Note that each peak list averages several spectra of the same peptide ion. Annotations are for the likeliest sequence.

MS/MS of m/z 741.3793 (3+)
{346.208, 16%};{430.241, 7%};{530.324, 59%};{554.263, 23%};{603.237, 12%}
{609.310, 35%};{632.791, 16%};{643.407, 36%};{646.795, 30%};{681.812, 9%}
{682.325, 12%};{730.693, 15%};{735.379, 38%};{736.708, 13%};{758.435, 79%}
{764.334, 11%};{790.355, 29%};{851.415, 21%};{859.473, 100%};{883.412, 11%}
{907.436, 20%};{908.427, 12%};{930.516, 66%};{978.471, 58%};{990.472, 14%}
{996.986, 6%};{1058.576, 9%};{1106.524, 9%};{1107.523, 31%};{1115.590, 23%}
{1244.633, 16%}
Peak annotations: y3 +QAK at 346.208; y5 +AI at 530.324; y6 +I at 643.407; y7 +D at 758.435; y8 +T at 859.473; y8++ at 430.241; y9 +A at 930.516; y10 +Q at 1058.576; y11 +G at 1115.590; y12 +Q[Deamidated] at 1244.633; b5 at 609.310; b9 at 907.436; b10 +A at 978.471; b11 +Q[Deamidated] at 1107.523; b11++ at 554.263; b13++ +GQ at 646.795; b14++ +A at 682.325; b16++ +TD at 790.355; precursor-H2O+++ at 735.379; b9 iso1 at 908.427
Match: VMIHQPSGGAQ[Deamidated]GQATDIAIQAK (confidence 99%)
Chemical formula: C94H156N28O32S
Bond coverage: 11 of 21
Stretches of unproven order: V1-Q5, P6-G9, A18-I19, Q20-K22

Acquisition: The material is from Zea mays. Fragmentation mode: CID.